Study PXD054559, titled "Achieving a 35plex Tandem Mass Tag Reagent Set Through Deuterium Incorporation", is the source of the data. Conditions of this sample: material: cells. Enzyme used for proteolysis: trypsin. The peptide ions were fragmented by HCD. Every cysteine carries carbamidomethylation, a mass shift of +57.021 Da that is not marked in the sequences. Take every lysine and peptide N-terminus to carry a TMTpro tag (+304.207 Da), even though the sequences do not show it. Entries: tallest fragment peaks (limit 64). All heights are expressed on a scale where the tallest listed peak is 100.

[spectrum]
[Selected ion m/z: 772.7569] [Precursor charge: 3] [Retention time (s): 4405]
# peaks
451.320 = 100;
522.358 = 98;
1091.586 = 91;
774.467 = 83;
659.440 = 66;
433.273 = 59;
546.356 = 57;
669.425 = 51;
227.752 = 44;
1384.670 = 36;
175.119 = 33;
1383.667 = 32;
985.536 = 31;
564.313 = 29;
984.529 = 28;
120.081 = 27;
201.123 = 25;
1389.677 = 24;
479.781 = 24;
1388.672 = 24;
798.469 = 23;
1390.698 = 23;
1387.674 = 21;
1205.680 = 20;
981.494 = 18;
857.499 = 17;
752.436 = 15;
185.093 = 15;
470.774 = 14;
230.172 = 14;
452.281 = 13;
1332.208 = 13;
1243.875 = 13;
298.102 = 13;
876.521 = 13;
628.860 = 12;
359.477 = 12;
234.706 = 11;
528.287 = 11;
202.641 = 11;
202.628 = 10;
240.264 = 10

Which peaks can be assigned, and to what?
[(451.320, "y1 +K"), (522.358, "y2 +A"), (669.425, "y3 +F"), (798.469, "y4 +E"), (984.529, "y6 +GE"), (433.273, "b1 +Q"), (546.356, "b2 +L"), (659.440, "b3 +L"), (774.467, "b4 +D"), (1091.586, "b7 +TTD"), (857.499, "b5-H2O"), (120.081, "imm F"), (985.536, "y6 M+1")]

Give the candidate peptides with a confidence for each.
QLLDTTDIQGEEFAK (99%)